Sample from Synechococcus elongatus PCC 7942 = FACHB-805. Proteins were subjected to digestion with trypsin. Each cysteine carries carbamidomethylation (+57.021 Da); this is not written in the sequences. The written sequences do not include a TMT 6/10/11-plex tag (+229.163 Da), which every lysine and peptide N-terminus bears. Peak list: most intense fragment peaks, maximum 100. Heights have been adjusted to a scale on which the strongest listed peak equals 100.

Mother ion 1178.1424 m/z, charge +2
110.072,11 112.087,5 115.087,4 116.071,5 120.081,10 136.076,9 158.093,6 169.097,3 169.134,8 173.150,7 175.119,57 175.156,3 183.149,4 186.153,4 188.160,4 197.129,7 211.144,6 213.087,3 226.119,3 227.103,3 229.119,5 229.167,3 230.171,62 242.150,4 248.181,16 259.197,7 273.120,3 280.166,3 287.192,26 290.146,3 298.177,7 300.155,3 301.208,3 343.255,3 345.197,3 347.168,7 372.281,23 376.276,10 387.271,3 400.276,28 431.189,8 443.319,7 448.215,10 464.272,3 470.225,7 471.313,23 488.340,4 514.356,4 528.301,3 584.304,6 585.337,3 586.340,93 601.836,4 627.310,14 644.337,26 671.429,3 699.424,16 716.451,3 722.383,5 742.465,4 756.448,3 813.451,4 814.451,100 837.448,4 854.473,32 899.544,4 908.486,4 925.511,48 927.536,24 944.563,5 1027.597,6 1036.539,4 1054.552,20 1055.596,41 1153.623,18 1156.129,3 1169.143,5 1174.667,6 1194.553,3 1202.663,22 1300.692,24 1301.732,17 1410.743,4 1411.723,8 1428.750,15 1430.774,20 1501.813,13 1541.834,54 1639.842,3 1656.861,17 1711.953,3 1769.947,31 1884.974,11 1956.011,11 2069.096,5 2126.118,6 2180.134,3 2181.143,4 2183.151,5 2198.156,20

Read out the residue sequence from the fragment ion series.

Precursor (2+) at m/z 1178.1424: neutral mass 2354.270 Da.

Beginning at water plus a proton (19.018), read the y ions from the C-terminus:
y1 175.119: +156.101 = R
y2 290.146: +115.027 = D
y3 347.168: +57.022 = G
y4 448.215: +101.047 = T
y6 644.337: +196.122 = a mass that would fit P + V
y8 854.473: +210.136 = a mass that would fit L/I + P
y9 925.511: +71.038 = A
y10 1054.552: +129.041 = E
y11 1153.623: +99.071 = V
y12 1300.692: +147.069 = F
y13 1428.750: +128.058 = Q
y14 1541.834: +113.084 = L/I
y15 1656.861: +115.027 = D
y16 1769.947: +113.086 = L/I
y17 1884.974: +115.027 = D
y18 1956.011: +71.037 = A
y19 2069.096: +113.085 = L/I
Intact peptide (MH+) less the final y ion: 286.18 = G with the terminal +229.16

b-ion ladder, read starting at the N-terminus, from a single proton (1.007):
b1 287.192: +286.185 = G with the terminal +229.16
b2 400.276: +113.084 = L/I
b3 471.313: +71.037 = A
b4 586.340: +115.027 = D
b5 699.424: +113.084 = L/I
b6 814.451: +115.027 = D
b7 927.536: +113.085 = L/I
b8 1055.596: +128.060 = Q
b9 1202.663: +147.067 = F
b10 1301.732: +99.069 = V
b11 1430.774: +129.042 = E
b12 1501.813: +71.039 = A
b14 1711.953: +210.140 = a mass that would fit L/I + P

Reading, N- to C-terminus: GLADLDLQFVEA(210.140 Da)(196.122 Da)TGDR (unresolved stretches are given as masses). Any L could be I.

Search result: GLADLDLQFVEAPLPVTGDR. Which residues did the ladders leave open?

- PL: calculated 210.137, observed 210.140
- PV: calculated 196.121, observed 196.122
Its calculated mass is 2354.268 Da, and the precursor gives 2354.270.

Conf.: 99%
Peak identities:
imm. R-NH3	112.087
imm. F	120.081
y(1)-NH3	158.093
int AP	169.097
int PV-CO	169.134
y(1)	175.119
int PL-CO	183.149
int PV	197.129
int PL	211.144
int DL	229.119
whole tag	230.171
int LQ	242.150
a(1)	259.197
y(2)-NH3	273.120
int PVT-H2O	280.166
b(1)	287.192
y(2)	290.146
int PVT	298.177
int LAD	300.155
y(3)	347.168
a(2)	372.281
b(2)	400.276
y(4)-NH3	431.189
a(3)	443.319
y(4)	448.215
int PVTGD	470.225
b(3)	471.313
b(4)	586.340
y(6)-NH3	627.310
y(6)	644.337
a(5)	671.429
b(5)	699.424
b(6)	814.451
y(8)-NH3	837.448
y(8)	854.473
a(7)	899.544
y(9)-NH3	908.486
y(9)	925.511
b(7)	927.536
a(8)	1027.597
y(10)-H2O	1036.539
y(10)	1054.552
b(8)	1055.596
y(11)	1153.623
parent-H2O 2+	1169.143
a(9)	1174.667
b(9)	1202.663
y(12)	1300.692
b(10)	1301.732
y(13)-H2O	1410.743
y(13)-NH3	1411.723
y(13)	1428.750
b(11)	1430.774
b(12)	1501.813
y(14)	1541.834
y(15)-NH3	1639.842
y(15)	1656.861
b(14)	1711.953
y(16)	1769.947
y(17)	1884.974
y(18)	1956.011
y(19)	2069.096